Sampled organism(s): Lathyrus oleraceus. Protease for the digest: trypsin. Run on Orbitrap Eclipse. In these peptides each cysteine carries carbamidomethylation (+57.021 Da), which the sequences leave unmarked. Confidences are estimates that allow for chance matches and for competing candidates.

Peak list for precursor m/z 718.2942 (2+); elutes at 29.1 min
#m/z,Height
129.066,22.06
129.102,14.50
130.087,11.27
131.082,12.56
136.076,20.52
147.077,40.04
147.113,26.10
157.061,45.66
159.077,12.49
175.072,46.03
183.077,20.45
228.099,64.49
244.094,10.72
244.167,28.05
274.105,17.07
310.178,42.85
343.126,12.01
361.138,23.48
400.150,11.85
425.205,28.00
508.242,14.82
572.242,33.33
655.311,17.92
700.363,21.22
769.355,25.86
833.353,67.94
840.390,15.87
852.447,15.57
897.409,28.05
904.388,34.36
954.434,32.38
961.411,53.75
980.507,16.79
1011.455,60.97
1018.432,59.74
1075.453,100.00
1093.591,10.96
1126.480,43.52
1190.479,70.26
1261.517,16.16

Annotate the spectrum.
m/z 1075.453: y10
m/z 1190.479: y11
m/z 833.353: y6
m/z 228.099: b3-H2O
m/z 1011.455: y10-CH4SO
m/z 1018.432: y9
m/z 961.411: y8
m/z 175.072: b2
m/z 157.061: b2-H2O
m/z 1126.480: y11-CH4SO
m/z 310.178: y2
m/z 147.077: a2
m/z 904.388: y7
m/z 572.242: y4
m/z 954.434: y9-CH4SO
m/z 897.409: y8-CH4SO
m/z 425.205: y3
m/z 147.113: y1
m/z 769.355: y6-CH4SO
m/z 361.138: b4
m/z 129.066: internal GA
m/z 136.076: Y immonium
m/z 655.311: y5-CH4SO
m/z 274.105: internal SAD
m/z 1261.517: y12
m/z 840.390: y7-CH4SO
m/z 508.242: y4-CH4SO
m/z 129.102: y1-H2O
m/z 131.082: internal SA-CO
m/z 159.077: internal SA
m/z 343.126: b4-H2O
m/z 400.150: b5-H2O
m/z 130.087: y1-NH3
m/z 244.094: internal ADG

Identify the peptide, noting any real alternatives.
SSADGGGANFM(ox)DYK (99%)

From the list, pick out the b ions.
b2 and b4.

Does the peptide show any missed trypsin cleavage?
None.

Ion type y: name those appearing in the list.
y1, y2, y3, y4, y6, y7, y8, y9, y10, y11 and y12.